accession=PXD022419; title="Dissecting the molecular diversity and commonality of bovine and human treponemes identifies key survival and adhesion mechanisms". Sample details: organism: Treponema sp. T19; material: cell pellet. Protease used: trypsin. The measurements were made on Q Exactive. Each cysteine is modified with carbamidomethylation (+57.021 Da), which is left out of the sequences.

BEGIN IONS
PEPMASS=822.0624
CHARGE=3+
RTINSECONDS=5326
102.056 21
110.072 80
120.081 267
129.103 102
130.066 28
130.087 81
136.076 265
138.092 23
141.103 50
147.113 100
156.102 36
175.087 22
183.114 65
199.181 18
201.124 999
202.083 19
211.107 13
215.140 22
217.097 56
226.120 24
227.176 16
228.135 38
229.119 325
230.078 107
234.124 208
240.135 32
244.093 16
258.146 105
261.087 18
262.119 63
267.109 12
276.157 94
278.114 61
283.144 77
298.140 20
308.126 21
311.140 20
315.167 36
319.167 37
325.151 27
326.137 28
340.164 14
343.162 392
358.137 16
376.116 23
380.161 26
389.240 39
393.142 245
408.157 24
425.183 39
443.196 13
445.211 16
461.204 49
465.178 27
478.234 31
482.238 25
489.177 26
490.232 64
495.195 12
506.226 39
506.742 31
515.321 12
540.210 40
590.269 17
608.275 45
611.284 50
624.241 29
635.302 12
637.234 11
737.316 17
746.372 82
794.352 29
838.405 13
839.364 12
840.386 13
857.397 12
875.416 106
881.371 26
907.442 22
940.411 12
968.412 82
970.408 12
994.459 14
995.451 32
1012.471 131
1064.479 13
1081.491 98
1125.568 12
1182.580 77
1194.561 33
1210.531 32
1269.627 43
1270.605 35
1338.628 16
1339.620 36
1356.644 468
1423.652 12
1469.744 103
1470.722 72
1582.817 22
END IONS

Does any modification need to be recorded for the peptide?
None to report.

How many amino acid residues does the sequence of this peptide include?
21 residues.

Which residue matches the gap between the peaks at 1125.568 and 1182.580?
Delta = 57.012; match: glycine (G) (residue mass 57.021).

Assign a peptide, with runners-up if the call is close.
DLNFYNDLISSGLHENNEIEK
Estimated probability: 99%

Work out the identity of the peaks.
y1 at 147.11 | y2 at 276.16 | y3 at 389.24 | y6 at 746.37 | y7 at 875.42 | y8 at 1012.47 | y8(2+) at 506.74 | y9 at 1125.57 | y10 at 1182.58 | y12 at 1356.64 | y13 at 1469.74 | y14 at 1582.82 | b2 at 229.12 | b3 at 343.16 | b4 at 490.23 | b8 at 995.45 | b12 at 1339.62 | y1-H2O at 129.10 | y1-NH3 at 130.09 | y2-H2O at 258.15 | y7-H2O at 857.40 | y8-H2O at 994.46 | y12-H2O at 1338.63 | b2-H2O at 211.11 | b3-H2O at 325.15 | b3-NH3 at 326.14 | a2 at 201.12 | a3 at 315.17 | internal LI-CO at 199.18 | internal ND-CO at 202.08 | internal LI at 227.18 | internal LN at 228.14 | internal ND at 230.08 | internal NF-CO at 234.12 | internal EN at 244.09 | internal NF at 262.12 | internal HE at 267.11 | internal YN at 278.11 | internal FY-CO at 283.14 | internal FY at 311.14 | internal ENN at 358.14 | internal YND at 393.14 | internal NFY at 425.18 | internal HENN at 495.20 | internal YNDL at 506.23 | internal FYND at 540.21 | imm E at 102.06 | imm H at 110.07 | imm F at 120.08 | imm Y at 136.08

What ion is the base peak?
Ion a2 is the peak at m/z 201.124: the first 2 residues (DL), charge 1+, minus CO.

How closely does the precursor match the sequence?
Against the calculated m/z of 822.0591, the error is +4.0 ppm.